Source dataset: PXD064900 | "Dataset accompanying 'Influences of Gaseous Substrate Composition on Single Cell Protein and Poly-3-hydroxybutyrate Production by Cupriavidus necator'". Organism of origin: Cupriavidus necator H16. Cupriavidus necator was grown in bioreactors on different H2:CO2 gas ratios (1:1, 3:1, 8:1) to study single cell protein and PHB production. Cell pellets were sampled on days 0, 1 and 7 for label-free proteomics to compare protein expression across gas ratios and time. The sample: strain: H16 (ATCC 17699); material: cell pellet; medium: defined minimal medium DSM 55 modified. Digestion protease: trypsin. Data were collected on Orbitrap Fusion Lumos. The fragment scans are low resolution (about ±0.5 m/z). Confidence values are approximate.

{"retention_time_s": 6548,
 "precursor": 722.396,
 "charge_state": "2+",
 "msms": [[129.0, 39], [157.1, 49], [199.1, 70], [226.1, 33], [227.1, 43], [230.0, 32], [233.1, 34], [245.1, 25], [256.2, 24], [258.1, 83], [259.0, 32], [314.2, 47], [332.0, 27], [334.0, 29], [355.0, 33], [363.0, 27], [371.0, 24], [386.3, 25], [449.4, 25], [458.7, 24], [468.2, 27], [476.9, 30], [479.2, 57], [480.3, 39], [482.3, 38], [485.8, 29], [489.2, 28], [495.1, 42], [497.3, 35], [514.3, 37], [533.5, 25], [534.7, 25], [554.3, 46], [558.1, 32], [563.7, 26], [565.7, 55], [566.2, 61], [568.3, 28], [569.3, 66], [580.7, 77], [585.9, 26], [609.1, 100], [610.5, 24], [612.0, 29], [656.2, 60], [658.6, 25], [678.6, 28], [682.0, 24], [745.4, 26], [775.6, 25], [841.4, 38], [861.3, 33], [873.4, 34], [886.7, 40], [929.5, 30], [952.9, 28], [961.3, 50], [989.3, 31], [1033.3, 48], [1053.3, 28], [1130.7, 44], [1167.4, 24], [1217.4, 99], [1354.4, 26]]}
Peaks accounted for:
ion	m/z
a2	199.1
b2	227.1
y3	258.1
b3	314.2
y4	386.3
b5	558.1
y11++	565.7
y12++	609.1
b8	873.4
y9	886.7
y10	1033.3
y11	1130.7
y12	1217.4
b13	1354.4
First choice: LLSPFSLDNAKPAA, probability 0.99
Modifications: none
Monoisotopic mass: 1442.7769 Da
Share of listed intensity explained: 31%
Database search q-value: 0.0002
Taxon: Cupriavidus necator
Residues whose order the peaks leave open: S6-D8, N9-A10, P12-A13